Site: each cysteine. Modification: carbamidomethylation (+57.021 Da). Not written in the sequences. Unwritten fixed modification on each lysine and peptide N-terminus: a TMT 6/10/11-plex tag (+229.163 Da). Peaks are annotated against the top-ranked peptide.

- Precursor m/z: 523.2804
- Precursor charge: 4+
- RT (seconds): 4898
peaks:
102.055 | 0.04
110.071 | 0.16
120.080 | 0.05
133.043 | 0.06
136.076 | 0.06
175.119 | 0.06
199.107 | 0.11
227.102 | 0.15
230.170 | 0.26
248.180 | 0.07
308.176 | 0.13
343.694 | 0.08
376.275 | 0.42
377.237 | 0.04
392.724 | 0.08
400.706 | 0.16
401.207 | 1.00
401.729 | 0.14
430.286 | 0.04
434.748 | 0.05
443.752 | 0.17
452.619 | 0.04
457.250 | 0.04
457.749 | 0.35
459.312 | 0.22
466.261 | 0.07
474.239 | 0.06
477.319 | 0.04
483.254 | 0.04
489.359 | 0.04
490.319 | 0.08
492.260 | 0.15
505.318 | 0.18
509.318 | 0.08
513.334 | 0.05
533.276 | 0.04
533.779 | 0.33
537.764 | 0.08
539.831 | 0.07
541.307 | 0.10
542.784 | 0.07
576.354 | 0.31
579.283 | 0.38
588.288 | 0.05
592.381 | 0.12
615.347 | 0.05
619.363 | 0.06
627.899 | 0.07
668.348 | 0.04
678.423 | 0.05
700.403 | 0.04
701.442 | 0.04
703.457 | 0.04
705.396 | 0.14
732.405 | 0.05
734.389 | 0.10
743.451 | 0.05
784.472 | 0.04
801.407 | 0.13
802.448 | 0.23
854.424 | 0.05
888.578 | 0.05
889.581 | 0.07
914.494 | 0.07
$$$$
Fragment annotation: 102.06 (imm. E) | 110.07 (imm. H) | 120.08 (imm. F) | 133.04 (imm. C(cam)) | 199.11 (PE-CO internal) | 227.10 (PE internal) | 230.17 (whole tag) | 308.18 (b3++) | 343.69 (b4++) | 376.28 (y1) | 392.72 (y5-H2O++) | 401.21 (b5++) | 401.73 (y5++) | 457.75 (b6++) | 505.32 (y2) | 537.76 (b7++) | 576.35 (y3) | 579.28 (b8-H2O++) | 588.29 (b8++) | 615.35 (b3) | 705.40 (y4) | 801.41 (b5) | 802.45 (y5) | 914.49 (b6)
Candidate: TFHADLCTLPEAEK - 0.99
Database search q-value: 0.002
Protein: Albumin (ALB, P49064)
Measured neutral mass: 2089.092 Da
Cleavage: one end was not made by the enzyme

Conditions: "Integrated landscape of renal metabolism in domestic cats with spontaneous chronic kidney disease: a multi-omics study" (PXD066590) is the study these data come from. The sample analysed here came from Felis catus. Sample conditions: material: kidney medulla. Peptides were generated by digestion with trypsin. MS instrument: Orbitrap Fusion Lumos.